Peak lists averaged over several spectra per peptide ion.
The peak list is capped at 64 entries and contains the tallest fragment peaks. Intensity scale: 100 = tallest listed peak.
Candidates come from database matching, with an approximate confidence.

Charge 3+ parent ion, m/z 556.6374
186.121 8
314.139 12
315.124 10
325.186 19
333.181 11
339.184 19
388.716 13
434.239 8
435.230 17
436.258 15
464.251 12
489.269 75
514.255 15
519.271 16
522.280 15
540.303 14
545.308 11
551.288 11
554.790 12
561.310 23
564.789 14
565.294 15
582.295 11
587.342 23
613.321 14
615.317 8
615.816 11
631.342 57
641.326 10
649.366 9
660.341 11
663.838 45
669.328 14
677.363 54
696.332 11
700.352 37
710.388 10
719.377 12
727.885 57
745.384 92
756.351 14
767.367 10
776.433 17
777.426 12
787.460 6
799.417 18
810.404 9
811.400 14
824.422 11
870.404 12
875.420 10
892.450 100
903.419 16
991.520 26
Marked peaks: [(186.121, "a2"), (314.139, "internal-NAAG"), (325.186, "b3-NH3"), (333.181, "y3"), (339.184, "b6²⁺"), (388.716, "b7²⁺"), (435.230, "internal-PTHV"), (464.251, "internal-KPTH"), (489.269, "y5"), (519.271, "b9²⁺"), (540.303, "b5"), (554.790, "b10²⁺"), (564.789, "y11²⁺"), (565.294, "y11²⁺ isotope"), (582.295, "internal-PTHVF"), (615.317, "y12²⁺"), (615.816, "y12²⁺ isotope"), (631.342, "y7"), (649.366, "a6"), (660.341, "b6-NH3"), (663.838, "y13²⁺"), (677.363, "b6"), (696.332, "internal-PTHVFN"), (719.377, "y14-NH3²⁺"), (727.885, "y14²⁺"), (745.384, "y8"), (776.433, "b7"), (777.426, "y15²⁺"), (875.420, "y9-NH3"), (892.450, "y9"), (991.520, "y10")]
Hits:
1. NVKPTHVFNAAGVTGR (99%)
Chemical formula: C73H118N24O21
Theoretical neutral mass: 1666.8903 Da
Bonds covered: 12 of 15

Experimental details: This sample is of Zea mays origin. Fragmented using CID.